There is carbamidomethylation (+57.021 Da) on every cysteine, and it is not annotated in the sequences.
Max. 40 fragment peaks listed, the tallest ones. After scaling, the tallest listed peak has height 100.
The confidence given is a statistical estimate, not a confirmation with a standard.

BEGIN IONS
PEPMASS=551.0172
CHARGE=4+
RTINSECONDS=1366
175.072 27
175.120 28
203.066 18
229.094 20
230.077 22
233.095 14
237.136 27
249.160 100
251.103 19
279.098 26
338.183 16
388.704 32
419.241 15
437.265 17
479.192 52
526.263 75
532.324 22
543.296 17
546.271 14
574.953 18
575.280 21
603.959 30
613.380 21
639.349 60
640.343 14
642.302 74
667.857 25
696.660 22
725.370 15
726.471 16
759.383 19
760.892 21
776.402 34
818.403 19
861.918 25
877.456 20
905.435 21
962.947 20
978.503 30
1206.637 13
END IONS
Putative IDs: {"LYDSSDADKEVTTHIYSTR": "secure, 99%"}
Elemental formula: C94H145N25O36
Theoretical neutral mass: 2200.0284 Da
Precursor error: +5.1 ppm
Intensity explained: 71%
Bonds covered: 14 of 18
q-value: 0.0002
Neutral mass: 2200.040 Da
Stretches of unproven order: K9-V11, Y16-T18
Fragment ions:
y1+: 175.120
y4+: 526.263
y5+: 639.349
y6+: 776.402
y6++: 388.704
y7+: 877.456
y8+: 978.503
y11++: 667.857
y12++: 725.370
y13++: 760.892
y14++: 818.403
y15++: 861.918
y15+++: 574.953
y16++: 905.435
y16+++: 603.959
y17++: 962.947
y17+++: 642.302
y18+++: 696.660
y6-NH3+: 759.383
a2+: 249.160
SS internal: 175.072
DS internal: 203.066
YS internal: 251.103
YD internal: 279.098

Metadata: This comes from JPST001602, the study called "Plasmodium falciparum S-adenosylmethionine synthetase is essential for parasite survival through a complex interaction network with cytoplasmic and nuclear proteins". The study characterises S-adenosylmethionine synthetase (PfSAMS) of Plasmodium falciparum with a conditional knockdown and proximity-dependent biotin identification (BioID). Parasite lines expressing PfSAMS fused to GFP-BirA were biotin-labelled, and biotinylated proteins from schizonts or gametocytes were enriched on streptavidin and compared with controls to define the PfSAMS interaction network. Conditions of this sample: organism: Plasmodium falciparum; strain: NF54; extract: streptavidin pull-down of biotinylated proteins; method: nanoLC-MS/MS Orbitrap Exploris 480 DDA positive mode. Digested with trypsin. For these spectra the fragmentation method was HCD.